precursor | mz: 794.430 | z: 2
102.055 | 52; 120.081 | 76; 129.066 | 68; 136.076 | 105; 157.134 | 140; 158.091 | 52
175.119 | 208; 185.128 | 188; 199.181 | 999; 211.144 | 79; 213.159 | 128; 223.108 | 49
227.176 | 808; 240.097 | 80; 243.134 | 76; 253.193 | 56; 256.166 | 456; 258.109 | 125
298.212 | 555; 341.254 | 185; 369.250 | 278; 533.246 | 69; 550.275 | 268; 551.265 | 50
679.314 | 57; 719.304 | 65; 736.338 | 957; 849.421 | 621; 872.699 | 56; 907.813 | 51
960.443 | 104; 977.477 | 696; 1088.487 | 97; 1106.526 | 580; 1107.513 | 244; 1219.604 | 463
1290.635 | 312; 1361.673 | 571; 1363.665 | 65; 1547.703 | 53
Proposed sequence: LIAALEQLGENNFR [99%]
Modifications: none; Chemical formula: C70H114N20O22; Monoisotopic mass: 1586.8417 Da; Intensity explained: 89%; From protein: Histidine--tRNA ligase (hisS, S5ZN09); Location: 330-343; Order not shown by the fragments: N11-F13
Peak identities:
  199.181 a2
  736.338 y6
  227.176 b2
  977.477 y8
  849.421 y7
  1106.526 y9
  1361.673 y12
  298.212 b3
  1219.604 y10
  256.166 internal IAA
  1290.635 y11
  369.250 b4
  550.275 y4
  175.119 y1
  185.128 internal IA
  341.254 a4
  157.134 internal IA-CO
  258.109 internal EQ
  960.443 y8-NH3
  240.097 internal EQ-H2O
  120.081 immonium F
  243.134 internal LE
  533.246 y4-NH3
  719.304 y6-NH3
  679.314 y5
  102.055 immonium E
  158.091 y1-NH3

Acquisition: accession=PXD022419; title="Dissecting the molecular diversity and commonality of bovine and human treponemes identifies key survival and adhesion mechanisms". The sample: organism: Treponema pedis; material: cell pellet. The proteins had been digested by trypsin. Instrument of acquisition: Q Exactive.